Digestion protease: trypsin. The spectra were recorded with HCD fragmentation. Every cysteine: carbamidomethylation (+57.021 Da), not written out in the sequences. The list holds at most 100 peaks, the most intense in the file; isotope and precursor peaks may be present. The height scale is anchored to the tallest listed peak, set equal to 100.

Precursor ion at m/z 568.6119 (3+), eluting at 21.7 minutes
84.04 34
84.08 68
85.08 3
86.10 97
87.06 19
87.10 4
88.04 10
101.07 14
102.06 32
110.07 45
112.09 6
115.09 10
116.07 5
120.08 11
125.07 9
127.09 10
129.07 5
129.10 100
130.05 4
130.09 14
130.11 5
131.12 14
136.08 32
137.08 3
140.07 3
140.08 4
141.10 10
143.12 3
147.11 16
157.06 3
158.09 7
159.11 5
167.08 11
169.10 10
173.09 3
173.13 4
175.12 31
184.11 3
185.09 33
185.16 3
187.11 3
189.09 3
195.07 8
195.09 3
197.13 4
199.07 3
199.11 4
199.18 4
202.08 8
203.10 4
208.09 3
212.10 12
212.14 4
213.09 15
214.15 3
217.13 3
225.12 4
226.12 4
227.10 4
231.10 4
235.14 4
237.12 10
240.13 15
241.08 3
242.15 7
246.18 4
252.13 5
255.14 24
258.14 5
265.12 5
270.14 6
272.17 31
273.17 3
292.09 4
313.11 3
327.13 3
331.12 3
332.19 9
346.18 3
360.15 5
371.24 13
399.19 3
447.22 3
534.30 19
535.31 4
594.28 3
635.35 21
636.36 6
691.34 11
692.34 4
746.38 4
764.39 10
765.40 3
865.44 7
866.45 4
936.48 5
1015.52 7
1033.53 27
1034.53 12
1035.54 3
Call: DPNSEKPATETYVPR
Estimated probability: 0.99
Mods: none
Formula: C73H114N20O27
Share of listed intensity explained: 45%
Backbone bonds with an ion: 11 of 14
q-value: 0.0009
Neutral mass: 1702.814 Da
Assigned peaks: 175.12: y1 | 272.17: y2 | 371.24: y3 | 534.30: y4 | 635.35: y5 | 764.39: y6 | 865.44: y7 | 936.48: y8 | 1033.53: y9 | 213.09: b2 | 327.13: b3 | 158.09: y1-NH3 | 255.14: y2-NH3 | 1015.52: y9-H2O | 88.04: a1 | 185.09: a2 | 252.13: int. PAT-H2O | 270.14: int. PAT | 399.19: int. PATE | 84.04: imm. E-H2O | 84.08: imm. K-NH3 | 87.06: imm. N | 102.06: imm. E | 112.09: imm. R-NH3 | 136.08: imm. Y | 85.08: imm. K-NH3 iso1 | 137.08: imm. Y iso1 | 273.17: y2 iso1 | 535.31: y4 iso1 | 636.36: y5 iso1 | 765.40: y6 iso1 | 1034.53: y9 iso1 | 1035.54: y9 iso2